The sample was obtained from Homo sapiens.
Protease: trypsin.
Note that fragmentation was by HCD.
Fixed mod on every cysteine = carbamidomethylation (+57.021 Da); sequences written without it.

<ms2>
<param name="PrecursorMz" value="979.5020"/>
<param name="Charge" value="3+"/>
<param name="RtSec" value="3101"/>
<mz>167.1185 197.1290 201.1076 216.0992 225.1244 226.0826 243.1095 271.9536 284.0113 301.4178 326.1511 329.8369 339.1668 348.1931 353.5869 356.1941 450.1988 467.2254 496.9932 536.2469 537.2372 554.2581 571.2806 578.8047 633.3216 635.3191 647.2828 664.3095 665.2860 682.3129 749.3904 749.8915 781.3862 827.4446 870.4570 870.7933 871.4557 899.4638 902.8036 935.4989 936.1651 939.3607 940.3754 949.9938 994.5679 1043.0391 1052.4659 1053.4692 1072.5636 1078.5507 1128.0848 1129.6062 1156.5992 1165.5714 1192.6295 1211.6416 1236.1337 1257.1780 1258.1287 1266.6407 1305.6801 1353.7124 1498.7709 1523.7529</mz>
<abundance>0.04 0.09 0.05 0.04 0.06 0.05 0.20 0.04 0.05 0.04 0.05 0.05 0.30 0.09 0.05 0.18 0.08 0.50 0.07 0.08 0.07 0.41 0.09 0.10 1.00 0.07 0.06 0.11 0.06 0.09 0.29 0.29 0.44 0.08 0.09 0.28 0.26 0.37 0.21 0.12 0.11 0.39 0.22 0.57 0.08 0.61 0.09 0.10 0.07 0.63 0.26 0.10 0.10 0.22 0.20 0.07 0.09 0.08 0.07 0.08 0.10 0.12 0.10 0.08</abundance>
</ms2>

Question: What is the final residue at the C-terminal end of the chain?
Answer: The residue is lysine (K).

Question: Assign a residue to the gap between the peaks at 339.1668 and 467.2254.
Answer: The residue mass of glutamine (Q) is 128.0586, which matches the gap of 128.0586.

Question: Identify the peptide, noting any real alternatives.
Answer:
1. (pyro)-QLNQSQVAWTGSRPPFPGQQIPSQSSK | 99%

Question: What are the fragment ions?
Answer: 633.3216 y6; 1078.5507 y20^2; 1043.0391 y19^2; 949.9938 y18^2; 467.2254 b4; 781.3862 b7; 554.2581 b5; 899.4638 y17^2; 339.1668 b3; 749.8915 y14^2 isotope; 749.3904 y14^2; 1128.0848 y21^2; 243.1095 NQ internal; 356.1941 LNQ internal; 664.3095 b6-18; 578.8047 y11^2; 1156.5992 y11; 682.3129 b6; 197.1290 a2; 450.1988 b4-17; 536.2469 b5-18; 827.4446 y15^2; 537.2372 b5-17; 665.2860 b6-17; 225.1244 b2; 216.0992 QS internal

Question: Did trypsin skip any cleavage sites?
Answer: No missed cleavages.

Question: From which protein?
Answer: Aryl hydrocarbon receptor nuclear translocator 2 (ARNT2, Q9HBZ2), residues 566 to 592.